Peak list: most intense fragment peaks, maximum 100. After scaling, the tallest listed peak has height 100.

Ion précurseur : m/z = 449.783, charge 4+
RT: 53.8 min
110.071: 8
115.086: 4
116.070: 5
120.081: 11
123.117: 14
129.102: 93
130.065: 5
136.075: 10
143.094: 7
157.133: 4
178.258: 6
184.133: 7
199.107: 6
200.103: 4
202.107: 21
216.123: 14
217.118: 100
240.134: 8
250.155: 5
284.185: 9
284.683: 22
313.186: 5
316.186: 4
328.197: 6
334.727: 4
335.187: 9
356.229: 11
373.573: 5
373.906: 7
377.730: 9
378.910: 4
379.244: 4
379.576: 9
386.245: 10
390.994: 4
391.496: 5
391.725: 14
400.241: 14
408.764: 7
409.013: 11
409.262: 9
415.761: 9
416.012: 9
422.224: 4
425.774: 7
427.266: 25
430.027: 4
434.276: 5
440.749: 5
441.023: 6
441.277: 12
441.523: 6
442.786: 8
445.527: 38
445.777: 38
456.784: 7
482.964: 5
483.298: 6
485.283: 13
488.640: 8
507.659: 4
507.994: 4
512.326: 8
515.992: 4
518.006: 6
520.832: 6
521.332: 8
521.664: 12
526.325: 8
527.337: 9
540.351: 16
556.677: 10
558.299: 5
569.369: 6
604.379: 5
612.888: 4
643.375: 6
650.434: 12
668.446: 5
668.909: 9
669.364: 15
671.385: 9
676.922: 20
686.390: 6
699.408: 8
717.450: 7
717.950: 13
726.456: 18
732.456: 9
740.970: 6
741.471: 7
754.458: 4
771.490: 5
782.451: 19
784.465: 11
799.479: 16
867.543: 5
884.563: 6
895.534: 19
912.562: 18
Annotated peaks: 217.118: y2 | 445.777: precursor-NH3⁴⁺ iso1 | 445.527: precursor-NH3⁴⁺ | 427.266: int AQKV | 676.922: b12²⁺ | 782.451: b7-NH3 | 895.534: b8-NH3 | 912.562: b8 | 799.479: b7 | 669.364: b6-NH3 | 400.241: b7²⁺ | 391.725: b7-NH3²⁺ | 356.229: int QKV | 556.677: y15³⁺ | 527.337: b14³⁺ | 732.456: b13-NH3²⁺ | 335.187: b6-NH3²⁺ | 442.786: y8²⁺ | 521.332: b9²⁺ iso1 | 456.784: b8²⁺ | 741.471: b13²⁺ iso1 | 740.970: b13²⁺ | 520.832: b9²⁺ | 643.375: y6 | 328.197: int AQK | 884.563: y8 | 686.390: b6 | 199.107: b2-NH3 | 604.379: b11-NH3²⁺ | 313.186: y6-H2O²⁺ | 316.186: y3 | 612.888: b11²⁺
Proposed sequence: KSRLSNLIKLAQKVPT (very high, 99%)
Formula: C80H146N24O22
Calculated monoisotopic mass: 1795.1044 Da
Intensity explained: 43%
Bonds covered: 10 of 15
Precursor neutral mass: 1795.103 Da
Order taken from the database: S2-N6, P15-T16

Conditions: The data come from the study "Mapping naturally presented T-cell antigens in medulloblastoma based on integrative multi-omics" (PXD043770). Taxon: Homo sapiens. Immunopeptidomics atlas of medulloblastoma: HLA class I and class II peptides were immunoprecipitated from tumors of patients and sequenced by LC-MS/MS to find tumor-associated antigens, compared against a benign immunopeptidome database and integrated with transcriptomic and epigenetic data. Each tumor gives HLA class I and, for some, class II eluates, often with repeated injections. The sample: material: brain tumor tissue; clinical group: medulloblastoma; extract: HLA class II immunoprecipitation (Tü39 and L243). The analysis was done without digesting the sample with a protease. How were the spectra acquired? On Orbitrap Fusion Lumos, using HCD.